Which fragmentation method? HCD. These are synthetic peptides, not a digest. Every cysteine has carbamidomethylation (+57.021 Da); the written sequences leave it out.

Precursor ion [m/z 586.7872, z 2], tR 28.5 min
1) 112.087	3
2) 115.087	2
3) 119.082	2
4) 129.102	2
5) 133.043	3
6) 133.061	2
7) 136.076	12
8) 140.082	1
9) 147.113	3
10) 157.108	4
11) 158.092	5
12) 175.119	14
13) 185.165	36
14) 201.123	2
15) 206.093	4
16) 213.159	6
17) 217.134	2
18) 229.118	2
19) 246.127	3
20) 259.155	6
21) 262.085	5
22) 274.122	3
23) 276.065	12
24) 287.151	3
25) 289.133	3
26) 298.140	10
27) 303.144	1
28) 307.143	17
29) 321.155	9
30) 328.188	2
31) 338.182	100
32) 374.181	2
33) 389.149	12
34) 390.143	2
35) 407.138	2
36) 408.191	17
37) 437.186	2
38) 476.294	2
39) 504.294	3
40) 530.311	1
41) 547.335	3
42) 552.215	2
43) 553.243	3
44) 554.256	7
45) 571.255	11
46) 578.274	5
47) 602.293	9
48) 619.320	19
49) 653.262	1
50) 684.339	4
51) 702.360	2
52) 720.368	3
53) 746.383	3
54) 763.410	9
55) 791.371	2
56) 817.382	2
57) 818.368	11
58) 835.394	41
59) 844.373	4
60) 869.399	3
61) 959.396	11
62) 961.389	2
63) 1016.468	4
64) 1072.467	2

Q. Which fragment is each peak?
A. 112.087 imm(R-17); 136.076 imm(Y); 157.108 y1-18; 158.092 y1-17; 175.119 y1; 201.123 int SL; 229.118 int LD; 287.151 b2-17; 321.155 y2-17; 338.182 y2; 374.181 b3-17; 504.294 b4; 554.256 y4; 578.274 precursor-17^2; 602.293 b5-17; 619.320 b5; 702.360 b6-18; 720.368 b6; 817.382 b7-18; 818.368 b7-17; 835.394 b7; 869.399 y7; 1016.468 y8

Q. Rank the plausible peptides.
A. {"RFSLDTDYR": "firm"}
Probably mixed in: VIDCLYTCK (2+), giving 147.113 y1; 213.159 b2; 307.143 y2; 328.188 b3; 408.191 y3; 571.255 y4; 684.339 y5; 844.373 y6; 959.396 y7